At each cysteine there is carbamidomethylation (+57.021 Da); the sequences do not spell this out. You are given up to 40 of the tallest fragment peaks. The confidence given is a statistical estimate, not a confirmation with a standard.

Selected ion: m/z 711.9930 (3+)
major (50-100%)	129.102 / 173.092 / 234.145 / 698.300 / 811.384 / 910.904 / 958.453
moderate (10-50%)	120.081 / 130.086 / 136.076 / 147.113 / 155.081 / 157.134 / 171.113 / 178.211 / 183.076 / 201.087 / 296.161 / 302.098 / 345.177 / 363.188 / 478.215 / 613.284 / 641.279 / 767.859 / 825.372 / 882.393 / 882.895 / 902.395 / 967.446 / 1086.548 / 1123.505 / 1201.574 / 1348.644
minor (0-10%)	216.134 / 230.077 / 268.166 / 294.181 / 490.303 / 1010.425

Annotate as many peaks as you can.
147.11 -> y1 +K, 234.15 -> y2 +S, 363.19 -> y3 +E, 478.22 -> y4 +D, 641.28 -> y5 +Y, 698.30 -> y6 +G, 811.38 -> y7 +L, 958.45 -> y8 +F, 1086.55 -> y9 +K, 1201.57 -> y10 +N[Deamidated], 1348.64 -> y11 +F, 767.86 -> y13++ +GE, 825.37 -> y14++ +D, 882.39 -> y15++ +N, 910.90 -> y16++ +G, 967.45 -> y17++ +L, 201.09 -> b2 +EA, 129.10 -> y1-H2O, 130.09 -> y1-NH3, 216.13 -> y2-H2O, 345.18 -> y3-H2O, 902.40 -> y16-NH3++, 183.08 -> b2-H2O, 296.16 -> b3-H2O, 173.09 -> a2, 171.11 -> internal LG, 230.08 -> internal ND, 302.10 -> internal DGE, 120.08 -> immonium F, 136.08 -> immonium Y, 882.90 -> y15++ 13C

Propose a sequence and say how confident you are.
EALGNDGEFN[Deamidated]KFLGYDESK
Certainty: 99%
Other contenders: n/a